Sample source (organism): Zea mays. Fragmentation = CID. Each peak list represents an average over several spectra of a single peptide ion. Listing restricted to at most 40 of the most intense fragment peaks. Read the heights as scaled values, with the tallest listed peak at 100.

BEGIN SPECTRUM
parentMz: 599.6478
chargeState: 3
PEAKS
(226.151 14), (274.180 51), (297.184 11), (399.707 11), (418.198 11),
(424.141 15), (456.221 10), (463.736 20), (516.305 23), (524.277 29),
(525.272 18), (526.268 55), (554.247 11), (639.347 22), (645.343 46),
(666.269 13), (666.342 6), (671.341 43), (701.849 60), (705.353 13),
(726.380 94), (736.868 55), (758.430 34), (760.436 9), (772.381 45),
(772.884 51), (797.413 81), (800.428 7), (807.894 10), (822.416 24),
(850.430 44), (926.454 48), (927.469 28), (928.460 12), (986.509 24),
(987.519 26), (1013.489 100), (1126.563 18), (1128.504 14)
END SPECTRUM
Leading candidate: PGVAAGAFLSEASLHDVR
ID confidence: 0.99
Alternative assignments: none
Mods: none; Chemical formula: C79H125N23O25; Intensity explained: 69%; Order taken from the database: G2-V3, A5-A7, H15-D16, V17-R18
Fragment annotation:
226.151 a(3)
274.180 y(2)
463.736 y(8)++
524.277 b(7)
525.272 b(7) 13C
526.268 y(4)
639.347 y(5)
671.341 b(8)
726.380 y(6)
736.868 y(14)++
772.381 y(15)++
772.884 y(15)++ 13C
797.413 y(7)
850.430 y(17)++
926.454 y(8)
927.469 y(8) 13C
928.460 y(8) 13C2
1013.489 y(9)
1126.563 y(10)